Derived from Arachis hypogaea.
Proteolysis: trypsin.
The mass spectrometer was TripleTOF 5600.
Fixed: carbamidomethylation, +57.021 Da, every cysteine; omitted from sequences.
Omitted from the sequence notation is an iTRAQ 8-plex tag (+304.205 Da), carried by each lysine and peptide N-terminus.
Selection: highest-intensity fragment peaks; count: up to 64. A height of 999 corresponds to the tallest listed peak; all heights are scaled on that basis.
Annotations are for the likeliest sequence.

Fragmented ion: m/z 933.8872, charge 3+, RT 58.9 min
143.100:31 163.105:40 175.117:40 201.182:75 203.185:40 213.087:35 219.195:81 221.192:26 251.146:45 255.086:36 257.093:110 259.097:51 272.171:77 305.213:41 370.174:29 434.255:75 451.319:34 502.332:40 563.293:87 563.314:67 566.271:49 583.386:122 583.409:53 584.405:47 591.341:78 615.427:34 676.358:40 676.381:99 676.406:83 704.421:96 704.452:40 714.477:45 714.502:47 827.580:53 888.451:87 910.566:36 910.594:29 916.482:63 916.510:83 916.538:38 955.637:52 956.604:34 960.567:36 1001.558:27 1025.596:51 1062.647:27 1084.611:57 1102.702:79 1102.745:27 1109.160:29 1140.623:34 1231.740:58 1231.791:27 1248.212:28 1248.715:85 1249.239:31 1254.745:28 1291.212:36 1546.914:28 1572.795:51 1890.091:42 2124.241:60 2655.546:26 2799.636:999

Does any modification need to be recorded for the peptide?
No modification to report.

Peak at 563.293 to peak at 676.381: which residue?
The spacing comes out at 113.088. That corresponds to leucine or isoleucine (L/I), residue mass 113.084.

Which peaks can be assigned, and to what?
2799.64 (parent+) | 583.39 (y5+) | 676.38 (b3+) | 563.29 (b2+) | 888.45 (b5+) | 272.17 (y2+) | 434.26 (b1+) | 2124.24 (y16+) | 1025.60 (y9+) | 1890.09 (b11+) | 305.21 (tag ion) | 175.12 (y1+) | 910.57 (y8+) | 956.60 (y14++) | 1140.62 (y10+) | 1546.91 (b8+) | 1001.56 (b6+) | 1062.65 (y16++)

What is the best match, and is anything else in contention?
- EEIPDLLKLDDVIDLVVPR | 99%

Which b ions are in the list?
b1, b2, b3, b5, b6, b8 and b11.